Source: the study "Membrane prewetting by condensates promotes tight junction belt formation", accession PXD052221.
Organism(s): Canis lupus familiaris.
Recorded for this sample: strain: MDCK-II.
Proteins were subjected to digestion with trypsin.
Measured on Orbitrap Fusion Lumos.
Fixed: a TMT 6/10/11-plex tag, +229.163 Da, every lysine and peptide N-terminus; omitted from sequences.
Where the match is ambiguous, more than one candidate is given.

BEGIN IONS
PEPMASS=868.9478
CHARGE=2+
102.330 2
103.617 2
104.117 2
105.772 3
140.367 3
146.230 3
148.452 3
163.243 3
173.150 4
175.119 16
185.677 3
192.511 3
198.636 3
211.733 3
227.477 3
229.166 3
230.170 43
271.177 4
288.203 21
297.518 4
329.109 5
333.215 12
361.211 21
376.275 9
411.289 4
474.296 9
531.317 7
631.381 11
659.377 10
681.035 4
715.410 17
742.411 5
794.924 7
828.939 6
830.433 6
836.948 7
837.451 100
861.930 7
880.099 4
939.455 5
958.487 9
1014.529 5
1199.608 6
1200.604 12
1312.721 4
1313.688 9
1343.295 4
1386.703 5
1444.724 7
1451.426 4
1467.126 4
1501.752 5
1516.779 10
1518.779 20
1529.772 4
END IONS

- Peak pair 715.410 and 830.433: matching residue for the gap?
  Spacing 115.023 -> aspartate (D), residue mass 115.027.

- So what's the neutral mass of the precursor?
  In daltons, 1735.881, from (m/z − 1.00728) × 2.

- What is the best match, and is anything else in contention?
  MLGQM[Oxidation]TDQVAELR
Probability correct: 99%

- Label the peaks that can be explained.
  230.170 is cleaved tag; 361.211 is b(1); 288.203 is y(2); 715.410 is y(6); 175.119 is y(1); 333.215 is a(1); 631.381 is a(4); 659.377 is b(4); 474.296 is b(2); 958.487 is b(7)-CH4SO; 531.317 is b(3); 836.948 is prec-CH4SO^2; 830.433 is y(7); 1199.608 is y(11)-CH4SO; 1014.529 is y(9)-CH4SO; 742.411 is b(5)-CH4SO; 271.177 is y(2)-NH3